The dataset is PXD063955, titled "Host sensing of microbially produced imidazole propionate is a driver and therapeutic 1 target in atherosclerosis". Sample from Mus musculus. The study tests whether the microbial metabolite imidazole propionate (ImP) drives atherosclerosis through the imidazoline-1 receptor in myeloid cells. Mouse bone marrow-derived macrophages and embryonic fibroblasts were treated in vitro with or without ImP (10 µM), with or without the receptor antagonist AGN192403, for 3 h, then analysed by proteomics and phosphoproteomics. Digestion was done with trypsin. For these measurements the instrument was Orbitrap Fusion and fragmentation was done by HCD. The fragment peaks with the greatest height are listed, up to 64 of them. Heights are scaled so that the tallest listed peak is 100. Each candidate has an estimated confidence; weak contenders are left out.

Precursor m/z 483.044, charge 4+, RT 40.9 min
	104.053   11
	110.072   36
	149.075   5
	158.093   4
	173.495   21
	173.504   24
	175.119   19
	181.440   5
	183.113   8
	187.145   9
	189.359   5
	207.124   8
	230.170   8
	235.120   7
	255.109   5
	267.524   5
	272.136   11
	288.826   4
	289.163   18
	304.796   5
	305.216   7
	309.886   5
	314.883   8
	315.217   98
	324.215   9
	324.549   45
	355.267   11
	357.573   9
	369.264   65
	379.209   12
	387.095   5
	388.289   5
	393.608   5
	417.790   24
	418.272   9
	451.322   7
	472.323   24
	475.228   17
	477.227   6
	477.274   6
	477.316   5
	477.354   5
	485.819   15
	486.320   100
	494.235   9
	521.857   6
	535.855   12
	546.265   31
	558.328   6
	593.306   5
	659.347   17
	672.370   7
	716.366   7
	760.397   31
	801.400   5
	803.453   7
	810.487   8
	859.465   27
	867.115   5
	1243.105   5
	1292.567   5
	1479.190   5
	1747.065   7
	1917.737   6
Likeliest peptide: [TMTpro]-K[TMTpro]PHVVTIAGENR
ID confidence: high
Competing matches: none in contention
Modifications: a TMTpro tag on the N-terminus and a TMTpro tag on K1; Elemental formula: C73[13C]14H147N21[15N]4O23; Calculated monoisotopic mass: 1928.1453 Da; Explained intensity: 53%; Source protein: Transcription elongation factor SPT6 (Supt6h, Q62383); Residues: 844-855; Observed mass: 1928.147 Da
Identified fragments:
* 175.119 = y(1)
* 289.163 = y(2)
* 475.228 = y(4)
* 546.265 = y(5)
* 659.347 = y(6)
* 760.397 = y(7)
* 859.465 = y(8)
* 369.264 = b(1)²⁺
* 417.790 = b(2)²⁺
* 486.320 = b(3)²⁺
* 324.549 = b(3)³⁺
* 535.855 = b(4)²⁺
* 357.573 = b(4)³⁺
* 158.093 = y(1)-NH3
* 272.136 = y(2)-NH3
* 477.316 = b(3)-H2O²⁺
* 207.124 = int PH-CO
* 235.120 = int PH
* 110.072 = immonium H
* 305.216 = whole tag